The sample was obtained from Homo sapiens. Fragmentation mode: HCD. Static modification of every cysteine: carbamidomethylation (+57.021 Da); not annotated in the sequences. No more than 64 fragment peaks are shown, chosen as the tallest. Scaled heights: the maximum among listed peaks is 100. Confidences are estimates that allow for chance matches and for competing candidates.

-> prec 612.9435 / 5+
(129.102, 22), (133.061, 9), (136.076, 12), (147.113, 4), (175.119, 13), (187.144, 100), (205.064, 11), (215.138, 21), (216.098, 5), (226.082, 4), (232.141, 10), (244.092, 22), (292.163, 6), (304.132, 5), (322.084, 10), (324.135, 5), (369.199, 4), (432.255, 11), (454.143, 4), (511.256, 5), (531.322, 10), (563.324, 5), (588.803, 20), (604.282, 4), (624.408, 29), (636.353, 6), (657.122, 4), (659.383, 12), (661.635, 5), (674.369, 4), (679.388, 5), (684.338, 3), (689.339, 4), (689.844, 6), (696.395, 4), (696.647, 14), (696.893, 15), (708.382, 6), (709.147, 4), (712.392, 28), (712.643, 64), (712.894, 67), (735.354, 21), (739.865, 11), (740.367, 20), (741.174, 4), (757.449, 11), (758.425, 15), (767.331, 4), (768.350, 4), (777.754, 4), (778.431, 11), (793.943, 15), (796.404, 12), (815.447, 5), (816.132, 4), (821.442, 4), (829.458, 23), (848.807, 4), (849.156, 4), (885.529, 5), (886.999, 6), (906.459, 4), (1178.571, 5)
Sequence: TIGM(+15.99)VVIHKTGHIAAGTSTNGIKFKIHGR - 90%
Theoretical neutral mass: 3059.6815 Da; Explained intensity: 29%; Species: Homo sapiens; Neutral mass: 3059.681 Da
Interpreted peaks:
175.119	y1+ +R
232.141	y2+ +G
369.199	y3+ +H
757.449	y6+ +FKI
885.529	y7+ +K
679.388	y12++
758.425	y14++ +GT
793.943	y15++ +A
829.458	y16++ +A
777.754	y22+++
815.447	y23+++ +I
215.138	b2+ +TI
187.144	a2+
304.132	internal-GM(+15.99)V